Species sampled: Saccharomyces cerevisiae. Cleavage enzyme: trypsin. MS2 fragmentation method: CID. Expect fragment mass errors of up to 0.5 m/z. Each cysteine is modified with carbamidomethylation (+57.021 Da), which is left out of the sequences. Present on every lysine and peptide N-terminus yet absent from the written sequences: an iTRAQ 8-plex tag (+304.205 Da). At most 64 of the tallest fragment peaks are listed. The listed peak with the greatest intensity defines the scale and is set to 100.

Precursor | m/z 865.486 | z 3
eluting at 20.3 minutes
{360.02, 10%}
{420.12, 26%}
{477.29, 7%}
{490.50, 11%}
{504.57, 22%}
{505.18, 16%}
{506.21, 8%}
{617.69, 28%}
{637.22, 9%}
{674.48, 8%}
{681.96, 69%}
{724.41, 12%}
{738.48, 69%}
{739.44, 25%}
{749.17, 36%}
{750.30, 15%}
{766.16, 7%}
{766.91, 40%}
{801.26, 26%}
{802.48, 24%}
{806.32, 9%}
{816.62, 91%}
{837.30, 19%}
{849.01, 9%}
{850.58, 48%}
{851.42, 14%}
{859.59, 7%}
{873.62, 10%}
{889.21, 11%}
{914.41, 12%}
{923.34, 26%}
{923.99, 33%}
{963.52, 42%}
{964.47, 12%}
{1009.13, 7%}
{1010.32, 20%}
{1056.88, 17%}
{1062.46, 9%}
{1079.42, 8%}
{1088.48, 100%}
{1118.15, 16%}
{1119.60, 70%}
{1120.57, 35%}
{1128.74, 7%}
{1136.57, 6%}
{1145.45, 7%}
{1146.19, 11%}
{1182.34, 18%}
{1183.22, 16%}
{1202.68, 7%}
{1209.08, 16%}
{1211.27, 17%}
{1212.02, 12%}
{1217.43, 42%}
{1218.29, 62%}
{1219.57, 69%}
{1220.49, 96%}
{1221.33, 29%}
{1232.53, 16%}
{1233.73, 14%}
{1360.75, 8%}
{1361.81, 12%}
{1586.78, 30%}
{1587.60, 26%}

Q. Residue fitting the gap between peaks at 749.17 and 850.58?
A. Difference 101.41, in line with threonine (T) (residue mass 101.05).

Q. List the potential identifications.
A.
- DGVKPEQIGVITPYEGQR 99%

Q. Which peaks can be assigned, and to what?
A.
360.02	y3
420.12	b1
477.29	b2
505.18	b4++
681.96	b7++
738.48	b8++
749.17	y6
750.30	y6 isotope
766.91	b9++
816.62	b10++
850.58	y7
851.42	y7 isotope
859.59	precursor-H2O+++
923.99	b12++
963.52	y8
964.47	y8 isotope
1010.32	y15++
1062.46	y9
1088.48	y17++
1118.15	b15++
1119.60	y10
1120.57	y10 isotope
1232.53	y11
1360.75	y12
1586.78	y14
1587.60	y14 isotope

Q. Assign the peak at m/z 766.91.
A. Peak at m/z 766.91, assigned b9++: the first 9 residues (DGVKPEQIG), charge 2+.

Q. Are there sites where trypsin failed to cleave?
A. It has none.

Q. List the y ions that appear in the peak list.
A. y3, y6, y7, y8, y9, y10, y11, y12, y14, y15 and y17.

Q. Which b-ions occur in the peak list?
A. b1, b2, b4, b7, b8, b9, b10, b12 and b15.